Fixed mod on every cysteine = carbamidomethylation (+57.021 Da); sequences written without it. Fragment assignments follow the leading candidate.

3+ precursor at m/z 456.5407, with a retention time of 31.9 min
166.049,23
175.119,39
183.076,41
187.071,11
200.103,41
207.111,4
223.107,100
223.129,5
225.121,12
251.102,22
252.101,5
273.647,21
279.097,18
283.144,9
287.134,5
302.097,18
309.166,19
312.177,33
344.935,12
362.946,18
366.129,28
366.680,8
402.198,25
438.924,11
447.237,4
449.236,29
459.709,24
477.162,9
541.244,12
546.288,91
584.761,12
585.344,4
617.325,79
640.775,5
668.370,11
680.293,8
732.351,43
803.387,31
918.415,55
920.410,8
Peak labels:
int(SY-CO)	223.107
y(4)	546.288
y(5)	617.325
y(8)	918.415
y(6)	732.351
b(2)	200.103
b(2)-NH3	183.076
y(1)	175.119
y(2)	312.177
y(7)	803.387
y(3)	449.236
int(SYD)	366.129
y(7) 2+	402.198
y(8) 2+	459.709
int(SY)	251.102
y(4) 2+	273.647
y(5) 2+	309.166
int(DAD)	302.097
int(YD)	279.097
y(9) 2+	541.244
y(3) 2+	225.121
y(10) 2+	584.761
int(DA)	187.071
y(6) 2+	366.680
b(3)	287.134
Call: AQSYDADAPHHR [0.99]
Modified residues: none
Molecular formula: C57H82N20O20
Calculated mass: 1366.6014 Da
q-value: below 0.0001
Protein: Cytochrome c domain-containing protein (B9G79_10820, A0A1Z3N971)
Stretches of unproven order: A1-Q2

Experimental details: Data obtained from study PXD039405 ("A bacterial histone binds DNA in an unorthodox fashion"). enzyme=trypsin. Ion dissociation was performed by HCD.